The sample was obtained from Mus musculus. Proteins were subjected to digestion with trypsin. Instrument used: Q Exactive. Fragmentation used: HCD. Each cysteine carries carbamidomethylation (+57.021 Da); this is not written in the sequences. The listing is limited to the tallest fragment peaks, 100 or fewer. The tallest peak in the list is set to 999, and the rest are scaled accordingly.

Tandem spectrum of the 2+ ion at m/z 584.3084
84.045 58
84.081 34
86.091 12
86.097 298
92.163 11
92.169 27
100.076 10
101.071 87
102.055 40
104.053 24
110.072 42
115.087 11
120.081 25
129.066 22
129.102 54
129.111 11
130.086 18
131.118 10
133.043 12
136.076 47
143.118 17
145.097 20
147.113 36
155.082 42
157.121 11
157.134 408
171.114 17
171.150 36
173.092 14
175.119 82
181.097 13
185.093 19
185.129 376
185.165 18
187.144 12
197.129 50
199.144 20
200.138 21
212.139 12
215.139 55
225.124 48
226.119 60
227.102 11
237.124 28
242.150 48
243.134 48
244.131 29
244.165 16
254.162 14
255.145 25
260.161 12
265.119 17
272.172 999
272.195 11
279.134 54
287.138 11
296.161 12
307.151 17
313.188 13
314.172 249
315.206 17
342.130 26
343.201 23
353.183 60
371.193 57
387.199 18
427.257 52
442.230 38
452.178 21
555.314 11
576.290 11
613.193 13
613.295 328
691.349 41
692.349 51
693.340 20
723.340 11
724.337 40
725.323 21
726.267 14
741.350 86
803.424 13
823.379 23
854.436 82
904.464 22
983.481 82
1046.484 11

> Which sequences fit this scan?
{"AIELQPEDPR": "99%"}

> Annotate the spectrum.
84.045 = immonium E-H2O, 86.097 = immonium L/I, 101.071 = immonium Q, 102.055 = immonium E, 157.134 = a2, 175.119 = y1, 185.129 = b2, 215.139 = int. IE-CO, 225.124 = int. IE-H2O, 226.119 = int. QP, 227.102 = int. PE, 242.150 = int. LQ, 243.134 = int. IE, 254.162 = y2-H2O, 255.145 = y2-NH3, 272.172 = y2, 296.161 = b3-H2O, 307.151 = y5(2+), 314.172 = b3, 342.130 = int. PED, 353.183 = int. ELQ-H2O, 371.193 = int. ELQ, 387.199 = y3, 427.257 = b4, 555.314 = b5, 613.295 = y5, 723.340 = y6-H2O, 741.350 = y6, 854.436 = y7, 983.481 = y8

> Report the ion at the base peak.
At m/z 272.172: y2, corresponding to the last 2 residues (PR), charge 1+.

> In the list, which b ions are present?
b2, b3, b4 and b5.

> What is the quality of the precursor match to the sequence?
m/z calculated: 584.3039. Resulting error: +7.8 ppm.

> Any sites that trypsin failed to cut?
Zero.